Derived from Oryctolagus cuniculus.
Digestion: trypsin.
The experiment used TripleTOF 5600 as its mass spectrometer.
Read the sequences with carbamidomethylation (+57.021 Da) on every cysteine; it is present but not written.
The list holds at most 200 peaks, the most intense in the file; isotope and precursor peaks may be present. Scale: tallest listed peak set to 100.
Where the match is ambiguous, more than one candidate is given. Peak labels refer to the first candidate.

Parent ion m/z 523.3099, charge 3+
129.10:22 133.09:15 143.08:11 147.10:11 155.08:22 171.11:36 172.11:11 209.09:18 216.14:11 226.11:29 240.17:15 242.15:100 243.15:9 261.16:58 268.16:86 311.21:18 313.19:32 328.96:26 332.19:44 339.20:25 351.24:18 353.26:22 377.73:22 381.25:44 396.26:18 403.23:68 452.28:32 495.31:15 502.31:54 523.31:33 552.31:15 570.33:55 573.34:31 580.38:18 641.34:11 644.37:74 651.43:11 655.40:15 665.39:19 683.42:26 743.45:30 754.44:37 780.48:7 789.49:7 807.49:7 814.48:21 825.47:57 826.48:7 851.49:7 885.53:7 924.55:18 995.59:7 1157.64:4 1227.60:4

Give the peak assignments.
143.08 -> b3-H2O²⁺; 171.11 -> internal GL; 242.15 -> internal AAV; 261.16 -> y2; 313.19 -> internal SKP; 332.19 -> y3; 377.73 -> b8²⁺; 396.26 -> internal KPGL; 403.23 -> y4; 452.28 -> internal PGLLA; 523.31 -> precursor³⁺; 552.31 -> b6-H2O; 570.33 -> b6; 573.34 -> y6; 644.37 -> y7; 665.39 -> b7-H2O; 683.42 -> b7; 743.45 -> y8; 754.44 -> b8; 814.48 -> y9; 825.47 -> b9; 826.48 -> b9+i; 885.53 -> y10; 924.55 -> b10; 995.59 -> b11

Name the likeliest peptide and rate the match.
SSKPGLLAAVAAVAANK
Confidence in the match: almost certain, 99%

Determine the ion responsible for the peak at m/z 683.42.
That peak, m/z 683.42, is b7: the first 7 residues (SSKPGLL), charge 1+.

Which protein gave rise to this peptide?
Aldehyde oxidase 3 (M1ZMP8), residues 805 to 821 (other genes whose proteins hold it: 1).